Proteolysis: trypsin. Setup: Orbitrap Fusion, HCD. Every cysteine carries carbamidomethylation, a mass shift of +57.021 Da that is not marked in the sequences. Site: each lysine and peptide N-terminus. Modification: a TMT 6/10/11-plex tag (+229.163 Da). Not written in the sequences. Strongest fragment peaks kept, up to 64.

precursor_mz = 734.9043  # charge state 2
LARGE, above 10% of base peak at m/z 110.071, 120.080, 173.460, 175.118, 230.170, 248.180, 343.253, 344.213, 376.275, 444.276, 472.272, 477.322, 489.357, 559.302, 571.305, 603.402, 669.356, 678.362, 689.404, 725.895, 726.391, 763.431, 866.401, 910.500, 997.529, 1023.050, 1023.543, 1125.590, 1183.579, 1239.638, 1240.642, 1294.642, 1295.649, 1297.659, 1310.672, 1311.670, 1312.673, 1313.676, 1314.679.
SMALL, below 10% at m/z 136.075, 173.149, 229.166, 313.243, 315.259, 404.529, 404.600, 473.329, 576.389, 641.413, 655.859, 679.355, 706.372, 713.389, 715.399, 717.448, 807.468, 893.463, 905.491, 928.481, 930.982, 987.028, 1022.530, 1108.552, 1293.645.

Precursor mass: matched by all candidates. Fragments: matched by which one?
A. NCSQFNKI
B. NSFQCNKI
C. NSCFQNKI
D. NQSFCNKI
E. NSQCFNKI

The answer is D. Matched b and y fragment ions: 6 for A, 8 for B, 6 for C, 12 for D and 8 for E.

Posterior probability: 0.99
Interpreted peaks:
120.08	imm(F)
230.17	whole tag
344.21	b1
444.28	a2
472.27	b2
489.36	y2
559.30	b3
603.40	y3
669.36	b7 2+
706.37	b4
725.90	precursor-H2O 2+
726.39	precursor-NH3 2+
763.43	y4
866.40	b5
910.50	y5
997.53	y6
1125.59	y7